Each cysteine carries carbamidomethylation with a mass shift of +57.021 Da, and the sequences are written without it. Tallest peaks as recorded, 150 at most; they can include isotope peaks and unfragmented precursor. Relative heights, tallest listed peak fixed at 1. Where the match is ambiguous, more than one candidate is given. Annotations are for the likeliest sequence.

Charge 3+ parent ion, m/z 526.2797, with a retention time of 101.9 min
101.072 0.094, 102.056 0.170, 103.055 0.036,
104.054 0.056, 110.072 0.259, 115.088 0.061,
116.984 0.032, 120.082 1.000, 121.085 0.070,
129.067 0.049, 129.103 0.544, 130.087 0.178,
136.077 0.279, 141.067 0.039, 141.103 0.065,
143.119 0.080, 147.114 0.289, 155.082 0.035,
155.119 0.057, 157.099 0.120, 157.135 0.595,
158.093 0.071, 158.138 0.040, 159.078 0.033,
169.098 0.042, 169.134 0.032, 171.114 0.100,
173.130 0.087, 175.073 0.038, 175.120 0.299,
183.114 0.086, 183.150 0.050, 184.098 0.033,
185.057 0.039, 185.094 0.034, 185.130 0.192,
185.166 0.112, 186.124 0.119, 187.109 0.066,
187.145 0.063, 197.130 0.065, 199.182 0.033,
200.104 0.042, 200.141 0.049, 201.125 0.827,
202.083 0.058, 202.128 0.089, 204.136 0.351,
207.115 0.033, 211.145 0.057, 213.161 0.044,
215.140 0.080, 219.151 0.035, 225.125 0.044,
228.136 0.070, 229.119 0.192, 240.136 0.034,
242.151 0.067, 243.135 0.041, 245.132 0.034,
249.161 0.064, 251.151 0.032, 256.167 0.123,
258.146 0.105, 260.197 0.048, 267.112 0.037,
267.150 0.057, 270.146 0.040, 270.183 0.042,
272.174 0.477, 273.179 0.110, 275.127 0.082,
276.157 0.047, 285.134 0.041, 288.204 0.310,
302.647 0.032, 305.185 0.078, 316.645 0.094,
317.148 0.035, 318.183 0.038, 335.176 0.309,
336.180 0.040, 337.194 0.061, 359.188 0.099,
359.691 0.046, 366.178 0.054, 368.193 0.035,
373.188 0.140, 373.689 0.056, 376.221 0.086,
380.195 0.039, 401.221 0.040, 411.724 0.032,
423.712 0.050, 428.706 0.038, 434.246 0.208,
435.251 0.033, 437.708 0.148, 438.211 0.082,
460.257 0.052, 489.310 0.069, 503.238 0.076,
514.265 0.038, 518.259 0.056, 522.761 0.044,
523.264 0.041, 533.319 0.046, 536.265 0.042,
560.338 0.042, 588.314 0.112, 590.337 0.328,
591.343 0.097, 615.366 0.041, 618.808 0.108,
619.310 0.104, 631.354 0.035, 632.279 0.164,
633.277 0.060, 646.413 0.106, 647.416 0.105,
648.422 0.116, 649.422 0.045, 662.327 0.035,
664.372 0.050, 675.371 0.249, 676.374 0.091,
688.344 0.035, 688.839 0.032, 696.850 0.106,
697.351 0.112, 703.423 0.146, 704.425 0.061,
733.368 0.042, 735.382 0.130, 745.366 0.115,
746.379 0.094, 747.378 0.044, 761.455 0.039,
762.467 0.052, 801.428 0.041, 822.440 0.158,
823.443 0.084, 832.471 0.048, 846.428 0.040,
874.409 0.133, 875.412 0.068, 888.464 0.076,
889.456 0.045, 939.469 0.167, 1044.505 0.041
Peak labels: 147.114 y1; 204.136 y2; 335.176 y3; 434.246 y4; 533.319 y5; 590.337 y6; 703.423 y7; 832.471 y8; 229.119 b2; 366.178 b3; 503.238 b4; 632.279 b5; 316.645 b5(2+); 745.366 b6; 373.188 b6(2+); 874.409 b7; 437.708 b7(2+); 1044.505 b9; 522.761 b9(2+); 129.103 y1-H2O; 130.087 y1-NH3; 186.124 y2-H2O; 187.109 y2-NH3; 428.706 b7-H2O(2+); 201.125 a2; 256.167 int GVV; 270.183 int LGV; 380.195 int HEL; 102.056 Imm-E; 104.054 Imm-M; 110.072 Imm-H; 202.128 a2 13C; 317.148 b5(2+) 13C; 336.180 y3 13C; 373.689 b6(2+) 13C; 435.251 y4 13C; 438.211 b7(2+) 13C; 523.264 b9(2+) 13C; 591.343 y6 13C; 633.277 b5 13C; 704.425 y7 13C; 875.412 b7 13C
Sequence: N[Deamidated]LHHELELGVVMGK
How sure: 0.99
Modifications: deamidation on N1 | Chemical formula: C69H113N19O21S | Theoretical neutral mass: 1575.8079 Da | Share of listed intensity explained: 39% | Backbone bonds with an ion: 12 of 13 | Protein's organism: Homo sapiens | Measured neutral mass: 1575.817 Da | Residues whose order the peaks leave open: N1-L2

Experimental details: Sample origin: Homo sapiens. Conditions of this sample: method: Q Exactive, LC-MS/MS. Digestion enzyme: trypsin. The data were collected using HCD fragmentation.